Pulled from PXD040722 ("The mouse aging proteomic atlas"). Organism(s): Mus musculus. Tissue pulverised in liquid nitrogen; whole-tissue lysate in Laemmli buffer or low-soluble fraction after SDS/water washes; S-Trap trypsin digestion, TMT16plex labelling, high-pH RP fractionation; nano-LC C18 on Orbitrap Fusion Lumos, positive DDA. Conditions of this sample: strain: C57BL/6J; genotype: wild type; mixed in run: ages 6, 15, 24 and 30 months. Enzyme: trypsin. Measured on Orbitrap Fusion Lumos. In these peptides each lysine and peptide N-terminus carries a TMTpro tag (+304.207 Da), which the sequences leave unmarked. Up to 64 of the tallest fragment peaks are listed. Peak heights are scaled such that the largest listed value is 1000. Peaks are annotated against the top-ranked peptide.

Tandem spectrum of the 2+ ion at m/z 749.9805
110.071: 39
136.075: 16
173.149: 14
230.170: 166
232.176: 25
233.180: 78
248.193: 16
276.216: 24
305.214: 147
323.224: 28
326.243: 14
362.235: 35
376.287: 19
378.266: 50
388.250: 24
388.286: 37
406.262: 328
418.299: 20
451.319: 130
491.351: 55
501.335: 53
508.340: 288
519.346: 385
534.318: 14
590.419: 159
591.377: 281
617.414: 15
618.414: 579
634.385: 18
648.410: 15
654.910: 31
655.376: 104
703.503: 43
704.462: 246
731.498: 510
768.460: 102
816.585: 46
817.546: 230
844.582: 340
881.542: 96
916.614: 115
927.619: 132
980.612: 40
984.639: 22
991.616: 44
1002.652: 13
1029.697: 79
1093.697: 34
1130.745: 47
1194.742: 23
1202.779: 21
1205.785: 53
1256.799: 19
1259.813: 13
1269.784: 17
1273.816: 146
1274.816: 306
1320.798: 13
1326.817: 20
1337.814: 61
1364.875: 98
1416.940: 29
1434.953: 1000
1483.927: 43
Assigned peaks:
305.214: whole tag
326.243: int LVL
378.266: a(1)
406.262: b(1)
451.319: y(1)
491.351: a(2)
501.335: b(2)-H2O
508.340: y(2)
519.346: b(2)
590.419: a(3)
591.377: y(3)-CH4SO
618.414: b(3)
655.376: y(3)
703.503: a(4)
704.462: y(4)-CH4SO
731.498: b(4)
768.460: y(4)
816.585: a(5)
817.546: y(5)-CH4SO
844.582: b(5)
881.542: y(5)
916.614: y(6)-CH4SO
927.619: b(6)-CH4SO
980.612: y(6)
984.639: b(7)-CH4SO
991.616: b(6)
1029.697: y(7)-CH4SO
1093.697: y(7)
Assignment: TLVLLM[+15.9949]GK
How sure: very high, 99%
Mods: oxidation on M6; Formula: C56[13C]14H125N11[15N]4O17S; Calculated monoisotopic mass: 1497.9450 Da; Precursor error: +1.0 ppm; Intensity explained: 65%; Backbone bonds with an ion: 7 of 7; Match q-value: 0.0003; Protein's organism: Mus musculus; Observed mass: 1497.946 Da; Residues the ladder does not order: none